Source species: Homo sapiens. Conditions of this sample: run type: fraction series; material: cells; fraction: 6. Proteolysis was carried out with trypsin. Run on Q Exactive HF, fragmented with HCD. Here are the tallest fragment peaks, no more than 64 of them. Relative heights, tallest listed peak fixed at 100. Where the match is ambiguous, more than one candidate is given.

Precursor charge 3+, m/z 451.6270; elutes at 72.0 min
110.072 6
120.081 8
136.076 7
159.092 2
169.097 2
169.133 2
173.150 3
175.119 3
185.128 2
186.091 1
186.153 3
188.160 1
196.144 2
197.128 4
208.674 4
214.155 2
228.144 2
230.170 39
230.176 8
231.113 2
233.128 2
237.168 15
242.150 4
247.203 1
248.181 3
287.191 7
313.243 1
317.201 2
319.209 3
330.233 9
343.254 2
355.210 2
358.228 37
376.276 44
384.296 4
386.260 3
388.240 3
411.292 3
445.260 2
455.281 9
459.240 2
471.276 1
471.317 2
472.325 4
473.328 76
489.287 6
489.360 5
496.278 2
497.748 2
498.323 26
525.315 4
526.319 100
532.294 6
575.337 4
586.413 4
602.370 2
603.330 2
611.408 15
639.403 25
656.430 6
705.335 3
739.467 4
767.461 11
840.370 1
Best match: [+229.1629]-GAPALQLPK[+229.1629]
Confidence: 0.99
Next best: none
PTMs: a TMT 6/10/11-plex tag on the N-terminus and a TMT 6/10/11-plex tag on K9 | Molecular formula: C57[13C]8H111N13[15N]2O15 | Calculated monoisotopic mass: 1351.8593 Da | Share of listed intensity explained: 76% | Bonds covered: 8 of 8 | Neutral mass: 1351.859 Da
Peak labels: 169.097 is internal-AP | 185.128 is internal-AL | 214.155 is internal-LQ-CO | 230.170 is whole tag | 237.168 is y2++ | 242.150 is internal-LQ | 287.191 is b1 | 330.233 is a2 | 358.228 is b2 | 376.276 is y1 | 455.281 is b3 | 473.328 is y2 | 498.323 is y7++ | 526.319 is b4 | 586.413 is y3 | 611.408 is a5 | 639.403 is b5 | 739.467 is a6 | 767.461 is b6